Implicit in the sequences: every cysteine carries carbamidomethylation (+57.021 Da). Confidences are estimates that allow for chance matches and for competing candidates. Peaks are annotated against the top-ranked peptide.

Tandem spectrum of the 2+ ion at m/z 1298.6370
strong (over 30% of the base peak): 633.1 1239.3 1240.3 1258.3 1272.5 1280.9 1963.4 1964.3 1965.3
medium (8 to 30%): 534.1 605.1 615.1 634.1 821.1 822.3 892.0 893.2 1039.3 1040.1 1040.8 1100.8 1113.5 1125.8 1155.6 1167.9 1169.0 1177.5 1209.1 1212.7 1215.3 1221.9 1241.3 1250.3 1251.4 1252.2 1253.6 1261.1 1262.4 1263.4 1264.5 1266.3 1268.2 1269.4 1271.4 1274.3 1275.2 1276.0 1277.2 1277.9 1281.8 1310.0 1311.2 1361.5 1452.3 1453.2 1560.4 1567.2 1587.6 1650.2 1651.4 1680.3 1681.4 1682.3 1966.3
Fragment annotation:
821.1	y7
892.0	y8 +A
1039.3	y9 +F
1239.3	y11 +AE
1452.3	y14 +AAA
633.1	b6
1215.3	b12
615.1	b6-H2O
605.1	a6
534.1	y4 or b5
634.1	b6 isotope
822.3	y7 isotope
893.2	y8 isotope
1040.1	y9 isotope
1453.2	y14 isotope
Peptide: VYAEAVPSVLDAAAAEFAGTEDMIR
Match confidence: 0.90
Error: +2.6 ppm
Bonds covered: 7 of 24

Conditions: Proteins were subjected to digestion with trypsin. Fragmentation | CID. Low-resolution MS/MS; allow 0.5 m/z on fragment masses.